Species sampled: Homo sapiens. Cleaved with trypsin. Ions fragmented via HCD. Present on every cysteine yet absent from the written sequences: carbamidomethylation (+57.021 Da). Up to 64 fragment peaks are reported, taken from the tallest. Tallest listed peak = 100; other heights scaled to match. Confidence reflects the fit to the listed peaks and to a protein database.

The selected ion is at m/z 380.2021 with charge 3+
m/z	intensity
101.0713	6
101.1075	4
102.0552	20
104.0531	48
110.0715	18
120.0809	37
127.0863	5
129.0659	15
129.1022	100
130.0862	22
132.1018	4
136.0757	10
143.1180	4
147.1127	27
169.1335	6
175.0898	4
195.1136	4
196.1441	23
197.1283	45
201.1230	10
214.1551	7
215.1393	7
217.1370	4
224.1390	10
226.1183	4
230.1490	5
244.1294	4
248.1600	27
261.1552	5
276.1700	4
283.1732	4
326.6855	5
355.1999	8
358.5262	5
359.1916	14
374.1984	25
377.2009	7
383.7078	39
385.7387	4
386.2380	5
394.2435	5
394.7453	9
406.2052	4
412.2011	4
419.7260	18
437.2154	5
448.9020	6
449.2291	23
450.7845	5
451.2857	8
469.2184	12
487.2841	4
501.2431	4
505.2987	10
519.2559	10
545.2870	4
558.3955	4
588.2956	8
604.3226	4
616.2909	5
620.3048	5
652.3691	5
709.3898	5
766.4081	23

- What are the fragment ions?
  147.1127 y1 +K, 248.1600 y2 +T, 377.2009 y3 +E, 505.2987 y4 +K, 652.3691 y5 +F, 326.6855 y5++, 709.3898 y6 +G, 355.1999 y6++, 766.4081 y7 +G, 383.7078 y7++, 449.2291 y8++ +M, 129.1022 y1-H2O, 130.0862 y1-NH3, 230.1490 y2-H2O, 359.1916 y3-H2O, 487.2841 y4-H2O, 224.1390 b2-H2O, 412.2011 b4-H2O, 469.2184 b5-H2O, 616.2909 b6-H2O, 437.2154 b8-H2O++, 101.0713 a1, 214.1551 a2, 374.1984 p-H2O+++, 276.1700 FK internal, 101.1075 immonium K, 102.0552 immonium E, 104.0531 immonium M, 120.0809 immonium F

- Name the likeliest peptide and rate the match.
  {"QIMGGFKETK": "99%"}

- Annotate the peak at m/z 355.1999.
  m/z 355.1999 = y6++; the last 6 residues (GFKETK), charge 2+.

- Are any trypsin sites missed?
  Missed cleavage count: 1; located after K7.

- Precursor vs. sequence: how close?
  Theoretical m/z 380.2024; mass error -0.7 ppm.